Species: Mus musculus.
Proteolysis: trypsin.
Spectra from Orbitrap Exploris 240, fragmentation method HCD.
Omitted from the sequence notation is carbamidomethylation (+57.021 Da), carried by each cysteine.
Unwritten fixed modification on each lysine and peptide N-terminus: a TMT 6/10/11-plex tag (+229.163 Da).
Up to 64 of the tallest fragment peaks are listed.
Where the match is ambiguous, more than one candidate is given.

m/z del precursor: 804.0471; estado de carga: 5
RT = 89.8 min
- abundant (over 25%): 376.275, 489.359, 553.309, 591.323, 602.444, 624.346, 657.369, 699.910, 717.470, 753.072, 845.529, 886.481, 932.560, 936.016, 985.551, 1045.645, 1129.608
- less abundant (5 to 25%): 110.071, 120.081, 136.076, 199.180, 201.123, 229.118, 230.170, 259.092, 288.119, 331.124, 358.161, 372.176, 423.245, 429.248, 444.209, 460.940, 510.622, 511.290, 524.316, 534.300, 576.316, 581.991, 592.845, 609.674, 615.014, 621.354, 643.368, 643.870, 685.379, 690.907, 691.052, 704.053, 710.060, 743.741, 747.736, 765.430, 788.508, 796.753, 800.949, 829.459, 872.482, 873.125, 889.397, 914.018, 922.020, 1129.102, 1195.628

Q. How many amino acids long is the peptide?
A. 31 residues in total.

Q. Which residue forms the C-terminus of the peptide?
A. Lysine, K.

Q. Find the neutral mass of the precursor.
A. 4015.199 Da, calculated as (m/z − 1.00728) × 5.

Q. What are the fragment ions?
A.
  376.28 y(1) +K
  489.36 y(2) +I
  602.44 y(3) +I
  717.47 y(4) +D
  788.51 y(5) +A
  845.53 y(6) +G
  932.56 y(7) +S
  1045.65 y(8) +L
  524.32 b(5)^2
  592.85 b(6)^2 +H
  643.37 b(7)^2 +T
  429.25 b(7)^3
  699.91 b(8)^2 +I
  765.43 b(9)^2 +M
  510.62 b(9)^3
  800.95 b(10)^2 +A
  534.30 b(10)^3
  829.46 b(11)^2 +G
  553.31 b(11)^3
  886.48 b(12)^2 +N
  591.32 b(12)^3
  936.02 b(13)^2 +V
  624.35 b(13)^3
  985.55 b(14)^2 +V
  657.37 b(14)^3
  691.05 b(15)^3 +T
  710.06 b(16)^3 +G
  1129.10 b(17)^2 +E
  753.07 b(17)^3
  796.75 b(18)^3 +M
  690.91 b(8)-H2O^2
  201.12 internal-VT
  229.12 internal-VE
  259.09 internal-EE
  288.12 internal-TGE
  331.12 internal-SGAD
  358.16 internal-VEE
  372.18 internal-EEL
  110.07 imm. H
  120.08 imm. F
  230.17 intact tag
  643.87 b(7)^2 iso1
  1129.61 b(17)^2 iso1

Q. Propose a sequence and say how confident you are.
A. SKFPEHTIMAGNVVTGEMVEELILSGADIIK
Confidence: near certain

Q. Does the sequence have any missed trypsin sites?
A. 1, located after K2.

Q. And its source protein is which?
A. GMP reductase 1 (Gmpr, Q9DCZ1), residues 147 to 177.